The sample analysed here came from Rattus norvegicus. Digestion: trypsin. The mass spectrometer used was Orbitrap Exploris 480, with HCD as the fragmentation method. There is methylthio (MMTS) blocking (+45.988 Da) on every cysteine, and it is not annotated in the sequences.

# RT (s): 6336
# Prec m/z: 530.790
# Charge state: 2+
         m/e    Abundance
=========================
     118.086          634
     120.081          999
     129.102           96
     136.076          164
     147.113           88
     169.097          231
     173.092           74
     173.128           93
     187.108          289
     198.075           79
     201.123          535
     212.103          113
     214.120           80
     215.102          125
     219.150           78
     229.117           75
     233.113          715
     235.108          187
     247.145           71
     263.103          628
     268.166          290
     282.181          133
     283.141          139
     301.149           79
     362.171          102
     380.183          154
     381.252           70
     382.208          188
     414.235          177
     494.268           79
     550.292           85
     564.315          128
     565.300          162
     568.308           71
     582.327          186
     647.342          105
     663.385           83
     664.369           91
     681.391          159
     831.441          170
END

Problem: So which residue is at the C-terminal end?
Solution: V, that is, valine.

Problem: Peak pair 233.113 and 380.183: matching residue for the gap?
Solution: The gap equals 147.070 and corresponds to phenylalanine (F), which has a residue mass of 147.068.

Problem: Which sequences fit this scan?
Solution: LSVNPAVFDV
Estimated probability: 99%
Not ruled out: nothing close

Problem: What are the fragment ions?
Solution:
ion	m/z
y1	118.086
immonium F	120.081
int. PA	169.097
a2	173.128
int. SV	187.108
b2	201.123
int. NP	212.103
int. VN	214.120
y2-H2O	215.102
int. VF-CO	219.150
y2	233.113
int. FD-CO	235.108
int. VF	247.145
int. FD	263.103
int. PAV	268.166
b3-H2O	282.181
int. NPA	283.141
int. SVN	301.149
y3-H2O	362.171
y3	380.183
int. VNPA	382.208
b4	414.235
y5	550.292
b6-H2O	564.315
b6-NH3	565.300
b6	582.327
y6	647.342
b7-H2O	663.385
b7-NH3	664.369
b7	681.391

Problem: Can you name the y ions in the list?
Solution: y1, y2, y3, y5 and y6.

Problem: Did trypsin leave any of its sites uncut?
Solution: Count: 0.

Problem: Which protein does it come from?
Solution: Loss of heterozygosity, 11, chromosomal region 2, gene A homolog (Human), isoform CRA_a (Loh11cr2a, A6KUF6), residues 709 to 718 (shared; other genes: 1).

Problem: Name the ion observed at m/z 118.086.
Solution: m/z 118.086 corresponds to y1, i.e. the last residue (V), charge 1+.